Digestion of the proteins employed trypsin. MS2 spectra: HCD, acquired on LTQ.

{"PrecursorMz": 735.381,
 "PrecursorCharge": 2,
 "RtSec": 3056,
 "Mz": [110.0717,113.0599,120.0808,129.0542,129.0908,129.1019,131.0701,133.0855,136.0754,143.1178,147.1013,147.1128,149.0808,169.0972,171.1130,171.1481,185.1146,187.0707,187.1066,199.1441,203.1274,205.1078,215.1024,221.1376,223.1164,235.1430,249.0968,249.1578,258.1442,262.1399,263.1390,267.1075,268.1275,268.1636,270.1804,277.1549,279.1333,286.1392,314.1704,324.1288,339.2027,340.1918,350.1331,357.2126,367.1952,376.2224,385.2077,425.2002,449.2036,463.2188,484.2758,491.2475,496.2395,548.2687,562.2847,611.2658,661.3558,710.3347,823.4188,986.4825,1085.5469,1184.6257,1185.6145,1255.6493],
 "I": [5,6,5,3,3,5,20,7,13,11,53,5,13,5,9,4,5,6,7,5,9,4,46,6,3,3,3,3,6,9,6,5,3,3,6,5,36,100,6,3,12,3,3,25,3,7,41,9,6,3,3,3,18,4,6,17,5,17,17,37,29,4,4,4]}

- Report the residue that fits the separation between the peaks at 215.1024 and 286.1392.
  Delta = 71.0368; match: alanine (A) (residue mass 71.0371).

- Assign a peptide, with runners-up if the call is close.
  VDAVVYLVDAYDK
Estimated confidence: very strong

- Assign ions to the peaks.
  - y1-H2O, 129.1019
- imm Y, 136.0754
- internal AV-CO, 143.1178
- y1, 147.1128
- internal AV, 171.1130
- internal VV-CO, 171.1481
- internal DA, 187.0707
- a2, 187.1066
- internal VV, 199.1441
- b2, 215.1024
- internal VY-CO, 235.1430
- internal YL-CO, 249.1578
- a3, 258.1442
- y2, 262.1399
- internal VY, 263.1390
- b3-H2O, 268.1275
- internal AVV, 270.1804
- internal YL, 277.1549
- b3, 286.1392
- internal DAY, 350.1331
- a4, 357.2126
- b4-H2O, 367.1952
- internal VYL, 376.2224
- b4, 385.2077
- y3, 425.2002
- internal VDAY, 449.2036
- b5, 484.2758
- internal YLVD, 491.2475
- y4, 496.2395
- y5, 611.2658
- y6, 710.3347
- y7, 823.4188
- y8, 986.4825
- y9, 1085.5469
- y10, 1184.6257
- y11, 1255.6493

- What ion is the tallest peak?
  m/z 286.1392 is due to b3, that is, the first 3 residues (VDA), charge 1+.